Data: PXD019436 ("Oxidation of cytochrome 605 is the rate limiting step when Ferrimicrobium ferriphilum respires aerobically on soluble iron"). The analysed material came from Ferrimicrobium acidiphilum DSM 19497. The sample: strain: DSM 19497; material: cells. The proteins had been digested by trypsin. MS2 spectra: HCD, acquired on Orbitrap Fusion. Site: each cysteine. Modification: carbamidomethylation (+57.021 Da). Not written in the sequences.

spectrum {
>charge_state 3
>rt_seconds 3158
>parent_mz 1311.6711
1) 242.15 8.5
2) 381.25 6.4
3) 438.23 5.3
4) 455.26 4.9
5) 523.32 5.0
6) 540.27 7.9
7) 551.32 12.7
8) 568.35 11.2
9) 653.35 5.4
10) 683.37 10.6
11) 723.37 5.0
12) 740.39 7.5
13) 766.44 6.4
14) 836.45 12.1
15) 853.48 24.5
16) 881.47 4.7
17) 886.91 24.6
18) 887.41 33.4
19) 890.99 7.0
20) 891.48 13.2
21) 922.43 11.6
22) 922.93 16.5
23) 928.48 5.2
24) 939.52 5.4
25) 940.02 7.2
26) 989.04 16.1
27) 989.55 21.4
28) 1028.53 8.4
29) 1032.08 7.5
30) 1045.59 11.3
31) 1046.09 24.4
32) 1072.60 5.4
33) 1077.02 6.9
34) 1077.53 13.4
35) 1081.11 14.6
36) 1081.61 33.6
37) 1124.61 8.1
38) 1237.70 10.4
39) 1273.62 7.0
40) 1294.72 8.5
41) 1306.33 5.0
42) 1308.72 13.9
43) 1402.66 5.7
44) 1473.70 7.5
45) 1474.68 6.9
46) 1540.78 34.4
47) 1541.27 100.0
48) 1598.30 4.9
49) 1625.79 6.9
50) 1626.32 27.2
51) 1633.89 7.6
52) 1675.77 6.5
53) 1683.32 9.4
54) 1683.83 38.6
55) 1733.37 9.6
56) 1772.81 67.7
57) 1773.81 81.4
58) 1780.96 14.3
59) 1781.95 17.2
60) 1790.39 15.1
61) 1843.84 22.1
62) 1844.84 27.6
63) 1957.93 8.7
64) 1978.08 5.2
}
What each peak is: y27(2+) 13C at 1541.27, y15 13C at 1773.81, y15 at 1772.81, y27(2+) at 1540.78, b21(2+) 13C at 1081.61, y15(2+) 13C at 887.41, y16 13C at 1844.84, y15(2+) at 886.91, b9 at 853.48, b20(2+) 13C at 1046.09, y16 at 1843.84, b19(2+) 13C at 989.55, b17 13C at 1781.95, y16(2+) 13C at 922.93, b19(2+) at 989.04, b21(2+) at 1081.11, b17 at 1780.96, y19(2+) 13C at 1077.53, b17(2+) 13C at 891.48, b6-17 at 551.32, b9-17 at 836.45, y16(2+) at 922.43, b20(2+) at 1045.59, b6 at 568.35, b7 at 683.37, y30(2+) at 1683.32, b13 at 1294.72, b3 at 242.15, y8 at 1028.53, y4 at 540.27, b16 at 1633.89, b8 at 740.39, y12 at 1473.70, b18(2+) 13C at 940.02, y10 at 1273.62, b17(2+) at 890.99, y19(2+) at 1077.02, y14 at 1675.77, internal-PVIA at 381.25, y6 at 766.44, y11 at 1402.66, b21-17(2+) at 1072.60, b18(2+) at 939.52, y5 at 653.35, b8-17 at 723.37, y7 at 881.47
Peptide: LGALNVDGLPSTRPIEFPVIAPSDAENMFDLLTYEK
Conf.: 0.99
Modified residues: none; Molecular formula: C178H278N42O56S; Theoretical neutral mass: 3931.9918 Da; From protein: Aminopeptidase (pepN, A0A0D8FXE1); Organism: Ferrimicrobium acidiphilum; Residues whose order the peaks leave open: L1-A3, L4-V6, P10-R13, P14-E16, S23-D24, N27-M28, T33-K36